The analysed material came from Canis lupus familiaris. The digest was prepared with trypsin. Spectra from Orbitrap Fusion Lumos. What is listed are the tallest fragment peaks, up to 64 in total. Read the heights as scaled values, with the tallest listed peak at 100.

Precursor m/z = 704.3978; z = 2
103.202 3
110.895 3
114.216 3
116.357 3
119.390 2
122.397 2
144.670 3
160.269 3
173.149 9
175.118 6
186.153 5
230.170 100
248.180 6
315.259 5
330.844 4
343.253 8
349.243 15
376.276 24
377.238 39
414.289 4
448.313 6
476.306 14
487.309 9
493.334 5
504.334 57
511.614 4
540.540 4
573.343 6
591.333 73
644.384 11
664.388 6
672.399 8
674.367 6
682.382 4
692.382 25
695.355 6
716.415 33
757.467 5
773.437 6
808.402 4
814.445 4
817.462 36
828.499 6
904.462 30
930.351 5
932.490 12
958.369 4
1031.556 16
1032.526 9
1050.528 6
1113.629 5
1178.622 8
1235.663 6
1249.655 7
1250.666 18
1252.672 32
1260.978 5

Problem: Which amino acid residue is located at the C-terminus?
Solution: Lysine [K].

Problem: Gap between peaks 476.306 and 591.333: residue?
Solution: The separation is 115.027, consistent with aspartate (D) at residue mass 115.027.

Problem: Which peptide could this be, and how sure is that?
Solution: (tmt)-FVDTPDQK(tmt) (confidence 99%)

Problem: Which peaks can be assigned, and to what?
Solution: y_1 at 376.276 | y_2 at 504.334 | y_4 at 716.415 | y_5 at 817.462 | y_6 at 932.490 | y_7 at 1031.556 | b_1 at 377.238 | b_2 at 476.306 | b_3 at 591.333 | b_4 at 692.382 | b_6 at 904.462 | b_7 at 1032.526 | y_2-NH3 at 487.309 | b_4-H2O at 674.367 | a_1 at 349.243 | a_2 at 448.313 | a_4 at 664.388 | cleaved tag at 230.170

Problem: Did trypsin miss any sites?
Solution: No.

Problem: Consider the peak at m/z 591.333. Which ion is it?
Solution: m/z 591.333 is b_3: the first 3 residues (FVD), charge 1+.

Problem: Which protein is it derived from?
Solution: La ribonucleoprotein (SSB, A0A8C0TUD6), residues 167 to 174.